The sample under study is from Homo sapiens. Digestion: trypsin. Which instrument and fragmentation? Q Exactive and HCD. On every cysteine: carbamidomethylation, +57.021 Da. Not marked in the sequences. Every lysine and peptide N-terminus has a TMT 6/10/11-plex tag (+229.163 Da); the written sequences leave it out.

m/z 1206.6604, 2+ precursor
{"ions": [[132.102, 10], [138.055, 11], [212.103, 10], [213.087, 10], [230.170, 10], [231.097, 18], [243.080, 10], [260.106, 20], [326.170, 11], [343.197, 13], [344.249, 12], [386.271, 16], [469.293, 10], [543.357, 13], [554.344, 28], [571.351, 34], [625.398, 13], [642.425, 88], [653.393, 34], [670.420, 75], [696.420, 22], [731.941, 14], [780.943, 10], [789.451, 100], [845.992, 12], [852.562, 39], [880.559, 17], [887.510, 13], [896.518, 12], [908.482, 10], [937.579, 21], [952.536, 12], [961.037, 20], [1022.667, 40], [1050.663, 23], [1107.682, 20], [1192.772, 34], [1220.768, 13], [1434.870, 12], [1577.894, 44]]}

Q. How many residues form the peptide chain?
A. Residues: 22.

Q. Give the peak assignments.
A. 132.102 = y(1) +I, 386.271 = b(1) +R, 571.351 = b(4) +GGA, 670.420 = b(5) +V, 880.559 = b(7) +PI, 937.579 = b(8) +G, 1050.663 = b(9) +I, 1107.682 = b(10) +G, 1220.768 = b(11) +I, 696.420 = b(13)²⁺ +GN, 731.941 = b(14)²⁺ +A, 1577.894 = b(15) +D, 789.451 = b(15)²⁺, 845.992 = b(16)²⁺ +I, 896.518 = b(17)²⁺ +T, 961.037 = b(18)²⁺ +E, 343.197 = y(3)-H2O, 653.393 = b(5)-NH3, 780.943 = b(15)-NH3²⁺, 887.510 = b(17)-H2O²⁺, 543.357 = a(4), 642.425 = a(5), 852.562 = a(7), 1022.667 = a(9), 1192.772 = a(11), 213.087 = internal TE-H2O, 231.097 = internal TE, 260.106 = internal MQ, 230.170 = whole tag

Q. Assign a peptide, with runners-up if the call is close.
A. RGGAVPIGIGIGNADITEMQTI [high, 99%]

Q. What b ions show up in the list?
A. b1, b4, b5, b7, b8, b9, b10, b11, b13, b14, b15, b16, b17 and b18.

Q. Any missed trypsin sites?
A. It contains 1, located after R1.